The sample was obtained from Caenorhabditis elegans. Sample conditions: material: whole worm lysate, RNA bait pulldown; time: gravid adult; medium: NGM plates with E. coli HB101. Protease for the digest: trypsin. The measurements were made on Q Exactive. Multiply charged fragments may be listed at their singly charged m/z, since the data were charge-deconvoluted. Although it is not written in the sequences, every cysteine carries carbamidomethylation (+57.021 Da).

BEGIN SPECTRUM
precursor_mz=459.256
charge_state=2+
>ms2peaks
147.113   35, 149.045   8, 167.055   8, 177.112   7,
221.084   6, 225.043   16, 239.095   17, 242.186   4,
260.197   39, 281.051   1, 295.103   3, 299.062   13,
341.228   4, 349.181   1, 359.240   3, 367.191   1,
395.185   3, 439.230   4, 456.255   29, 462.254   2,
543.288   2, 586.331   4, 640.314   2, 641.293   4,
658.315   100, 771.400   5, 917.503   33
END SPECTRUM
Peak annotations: 147.113 y1; 260.197 y2; 462.254 y4; 341.228 b3; 456.255 b4; 543.288 b5; 658.315 b6; 771.400 b7; 242.186 y2-H2O; 439.230 b4-NH3; 641.293 b6-NH3; 917.503 precursor
Likeliest peptide: RLAN[Deamidated]SDIK, 99%
Modifications: deamidation on N4
Matched intensity: 73%
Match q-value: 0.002
Source protein: Serine/threonine-protein phosphatase Pgam5, mitochondrial (pgam-5, Q09422)
Protein positions: 128-135
Measured neutral mass: 916.497 Da